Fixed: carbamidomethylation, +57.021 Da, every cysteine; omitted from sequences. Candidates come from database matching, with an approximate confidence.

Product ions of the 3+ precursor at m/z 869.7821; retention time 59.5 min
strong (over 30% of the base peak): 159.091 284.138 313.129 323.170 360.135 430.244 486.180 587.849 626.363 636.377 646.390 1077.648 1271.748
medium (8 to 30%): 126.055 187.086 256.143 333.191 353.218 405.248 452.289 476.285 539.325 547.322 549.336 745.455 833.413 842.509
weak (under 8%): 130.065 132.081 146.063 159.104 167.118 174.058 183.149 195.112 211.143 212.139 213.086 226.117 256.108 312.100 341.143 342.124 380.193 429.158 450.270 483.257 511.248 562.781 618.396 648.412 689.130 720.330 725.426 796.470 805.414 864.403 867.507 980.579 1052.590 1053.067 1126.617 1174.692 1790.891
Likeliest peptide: [+42.0106]-MWSGPPQPDQGLPPPLAAVPVPWK
Certainty: near certain, 99%
Modifications: acetylation on the N-terminus
Elemental formula: C124H183N29O31S
Precursor mass error: -4.2 ppm
Backbone bonds with an ion: 11 of 23
Measured neutral mass: 2606.324 Da
Order taken from the database: S3-L12, P15-L16, P20-V21, W23-K24
Peak annotations: a1 146.063 | imm(W) 159.091 | int PP-CO 167.118 | b1 174.058 | int LP-CO 183.149 | int PP 195.112 | int LP 211.143 | int PD 213.086 | int PQ 226.117 | int PW-CO 256.143 | int PW 284.138 | int PPQ 323.170 | y2 333.191 | int QPD 341.143 | b2-H2O 342.124 | int PLAA 353.218 | b2 360.135 | int GPPQ 380.193 | int LPPP 405.248 | b3-H2O 429.158 | y3 430.244 | int PPLAA 450.270 | int PLAAV 452.289 | int PPPLA 476.285 | b4-H2O 486.180 | int PDQGL 511.248 | y10^2 539.325 | int PPPLAA 547.322 | int PPLAAV 549.336 | y11^2 587.849 | y5 626.363 | y12^2 636.377 | y6 725.426 | y7 796.470 | y8 867.507 | y10 1077.648 | y11 1174.692 | y12 1271.748

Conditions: This one is from Homo sapiens. The protease here was trypsin. Peptide fragmentation: HCD.